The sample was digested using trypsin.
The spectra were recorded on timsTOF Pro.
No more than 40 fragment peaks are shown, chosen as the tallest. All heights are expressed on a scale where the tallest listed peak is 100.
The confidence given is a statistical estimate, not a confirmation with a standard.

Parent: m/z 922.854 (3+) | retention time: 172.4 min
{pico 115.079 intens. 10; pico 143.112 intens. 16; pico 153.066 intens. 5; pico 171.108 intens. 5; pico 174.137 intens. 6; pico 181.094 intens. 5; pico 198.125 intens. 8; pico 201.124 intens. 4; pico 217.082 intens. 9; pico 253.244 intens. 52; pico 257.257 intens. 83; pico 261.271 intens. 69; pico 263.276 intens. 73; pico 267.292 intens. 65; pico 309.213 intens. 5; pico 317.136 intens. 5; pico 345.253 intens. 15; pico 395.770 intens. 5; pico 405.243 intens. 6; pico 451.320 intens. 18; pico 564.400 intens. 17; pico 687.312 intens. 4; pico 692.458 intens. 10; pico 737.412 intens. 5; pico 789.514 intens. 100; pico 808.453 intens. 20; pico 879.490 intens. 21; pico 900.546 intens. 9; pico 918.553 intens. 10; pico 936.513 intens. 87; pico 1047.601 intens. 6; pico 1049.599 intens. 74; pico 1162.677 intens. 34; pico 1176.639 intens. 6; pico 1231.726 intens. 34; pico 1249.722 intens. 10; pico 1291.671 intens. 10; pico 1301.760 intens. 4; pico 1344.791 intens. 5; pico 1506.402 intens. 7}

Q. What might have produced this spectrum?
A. (tmtpro)-MITSAAGIISLLDEEEPQLK(tmtpro) - very strong

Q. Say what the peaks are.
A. 451.320 [y1]; 564.400 [y2]; 692.458 [y3]; 789.514 [y4]; 918.553 [y5]; 1047.601 [y6]; 1176.639 [y7]; 1291.671 [y8]; 737.412 [b4]; 808.453 [b5]; 879.490 [b6]; 936.513 [b7]; 1049.599 [b8]; 1162.677 [b9]; 1249.722 [b10]; 900.546 [y5-H2O]; 1344.791 [b11-H2O]; 201.124 [internal IS]